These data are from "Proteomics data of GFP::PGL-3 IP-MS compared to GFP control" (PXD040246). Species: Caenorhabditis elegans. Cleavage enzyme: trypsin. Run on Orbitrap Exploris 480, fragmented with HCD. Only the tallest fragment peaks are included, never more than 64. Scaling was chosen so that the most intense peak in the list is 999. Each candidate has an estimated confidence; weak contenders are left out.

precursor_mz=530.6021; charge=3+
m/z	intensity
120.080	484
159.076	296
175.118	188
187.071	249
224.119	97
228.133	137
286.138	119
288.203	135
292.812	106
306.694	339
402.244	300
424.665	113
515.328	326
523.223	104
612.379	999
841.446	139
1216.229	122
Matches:
1. DAVQTSFNDPLNLR [secure]
PTMs: none; Calculated mass: 1588.7845 Da; Share of listed intensity explained: 87%; Bonds covered: 8 of 13; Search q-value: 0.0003; Residues the ladder does not order: D1-A2, Q4-F7, N8-D9
Peak identities:
175.118 → y1
288.203 → y2
402.244 → y3
515.328 → y4
612.379 → y5
306.694 → y5^2+
841.446 → y7
187.071 → b2
286.138 → b3
159.076 → a2
228.133 → int. VQ
120.080 → imm. F